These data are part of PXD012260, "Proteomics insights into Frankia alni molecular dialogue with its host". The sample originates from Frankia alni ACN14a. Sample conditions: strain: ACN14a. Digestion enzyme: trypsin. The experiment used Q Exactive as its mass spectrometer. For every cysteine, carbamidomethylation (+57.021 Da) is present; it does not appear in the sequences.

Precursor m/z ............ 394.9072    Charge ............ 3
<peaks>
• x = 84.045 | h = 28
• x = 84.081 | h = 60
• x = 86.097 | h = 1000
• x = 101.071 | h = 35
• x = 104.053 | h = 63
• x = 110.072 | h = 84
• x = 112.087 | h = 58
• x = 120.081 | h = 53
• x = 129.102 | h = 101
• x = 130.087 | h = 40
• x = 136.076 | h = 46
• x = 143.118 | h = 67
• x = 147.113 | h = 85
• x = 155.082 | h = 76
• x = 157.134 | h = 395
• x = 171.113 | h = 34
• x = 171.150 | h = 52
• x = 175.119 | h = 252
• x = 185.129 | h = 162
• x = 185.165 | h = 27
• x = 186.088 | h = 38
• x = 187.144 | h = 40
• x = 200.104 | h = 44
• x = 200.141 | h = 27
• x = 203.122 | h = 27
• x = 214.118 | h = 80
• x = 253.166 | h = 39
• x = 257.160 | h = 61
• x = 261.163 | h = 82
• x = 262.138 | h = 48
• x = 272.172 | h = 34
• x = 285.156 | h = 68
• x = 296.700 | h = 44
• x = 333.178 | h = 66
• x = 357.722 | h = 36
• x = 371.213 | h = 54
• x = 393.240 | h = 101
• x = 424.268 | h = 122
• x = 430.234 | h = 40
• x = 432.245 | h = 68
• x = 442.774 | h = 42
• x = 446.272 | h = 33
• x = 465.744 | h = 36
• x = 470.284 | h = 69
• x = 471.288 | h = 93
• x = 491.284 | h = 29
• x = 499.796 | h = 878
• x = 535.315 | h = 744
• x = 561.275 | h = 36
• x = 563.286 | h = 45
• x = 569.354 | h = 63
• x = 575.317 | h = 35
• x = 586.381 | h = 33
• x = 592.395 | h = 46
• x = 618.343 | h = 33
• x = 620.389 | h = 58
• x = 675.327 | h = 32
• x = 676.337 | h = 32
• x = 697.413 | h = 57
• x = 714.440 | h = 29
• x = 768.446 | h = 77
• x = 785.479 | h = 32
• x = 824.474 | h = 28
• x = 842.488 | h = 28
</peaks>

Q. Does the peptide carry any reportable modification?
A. None to report.

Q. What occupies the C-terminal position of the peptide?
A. Residue: arginine (R).

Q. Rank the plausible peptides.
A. LAGGVAQVVGRR, 99%

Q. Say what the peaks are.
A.
86.097	imm(L/I)
499.796	y(10) 2+
535.315	y(11) 2+
157.134	a(2)
175.119	y(1)
185.129	b(2)
393.240	y(7) 2+
471.288	y(9) 2+
214.118	int(GGV)
768.446	y(7)-NH3
470.284	y(4)-NH3
285.156	int(AGGV)
143.118	int(VA-CO)
569.354	y(5)-NH3
112.087	imm(R-NH3)
697.413	y(6)-NH3
371.213	y(3)-NH3
200.104	int(AQ)
442.774	y(8) 2+
186.088	int(AGG)
357.722	y(6) 2+
101.071	imm(Q)
171.113	int(VA)
586.381	y(5)
785.479	y(7)
491.284	y(10)-NH3 2+
714.440	y(6)
84.045	imm(Q-NH3)

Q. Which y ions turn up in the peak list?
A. y1, y5, y6, y7, y8, y9, y10 and y11.

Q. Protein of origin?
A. Argininosuccinate synthase (argG, Q0RFB2), residues 342 to 353.

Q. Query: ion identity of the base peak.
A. At m/z 86.097: imm(L/I), corresponding to the immonium ion of leucine or isoleucine.